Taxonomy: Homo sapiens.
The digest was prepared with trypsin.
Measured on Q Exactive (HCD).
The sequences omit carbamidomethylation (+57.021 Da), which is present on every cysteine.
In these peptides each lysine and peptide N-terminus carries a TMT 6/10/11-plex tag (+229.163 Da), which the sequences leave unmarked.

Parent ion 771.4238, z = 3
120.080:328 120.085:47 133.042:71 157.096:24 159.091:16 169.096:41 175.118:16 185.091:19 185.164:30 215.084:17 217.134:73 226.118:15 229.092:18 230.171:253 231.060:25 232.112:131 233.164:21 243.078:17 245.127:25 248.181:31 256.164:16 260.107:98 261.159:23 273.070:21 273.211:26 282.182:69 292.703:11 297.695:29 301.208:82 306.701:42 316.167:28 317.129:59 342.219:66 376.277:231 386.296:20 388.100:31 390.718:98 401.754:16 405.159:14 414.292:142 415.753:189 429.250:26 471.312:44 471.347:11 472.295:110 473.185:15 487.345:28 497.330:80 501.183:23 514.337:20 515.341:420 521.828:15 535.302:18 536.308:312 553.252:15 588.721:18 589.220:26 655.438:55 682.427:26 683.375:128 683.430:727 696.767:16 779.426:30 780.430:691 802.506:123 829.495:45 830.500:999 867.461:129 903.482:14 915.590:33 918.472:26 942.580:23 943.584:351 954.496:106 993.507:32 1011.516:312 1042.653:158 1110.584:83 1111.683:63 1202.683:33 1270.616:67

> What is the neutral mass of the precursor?
Neutral mass: 2311.250 Da; formula: (m/z − 1.00728) × 3.

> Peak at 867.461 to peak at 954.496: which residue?
A difference of 87.035 is observed; it matches serine (S), residue mass 87.032.

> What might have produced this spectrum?
ALTPAFLVCVGSSPFCK, 0.99

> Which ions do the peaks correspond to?
830.500 [b6], 683.430 [b5], 780.430 [y4], 515.341 [b3], 943.584 [b7], 120.080 [imm F], 1011.516 [y7], 536.308 [y2], 230.171 [tag ion], 376.277 [y1], 1042.653 [b8], 414.292 [b2], 232.112 [internal VC-CO], 867.461 [y5], 683.375 [y3], 802.506 [a6], 954.496 [y6], 260.107 [internal VC], 390.718 [y4(2+)], 1110.584 [y8], 301.208 [b1], 497.330 [b3-H2O], 217.134 [internal PF-CO], 133.042 [imm C(cam)], 1270.616 [y9], 317.129 [internal CVG], 655.438 [a5], 169.096 [internal PA], 915.590 [a7], 1202.683 [b9], 993.507 [y7-H2O], 316.167 [internal PAF], 487.345 [a3], 429.250 [internal PAFL], 273.211 [a1], 245.127 [internal PF], 157.096 [internal VG], 261.159 [internal FL], 233.164 [internal FL-CO], 386.296 [a2], 185.091 [internal SP], 405.159 [internal PFC]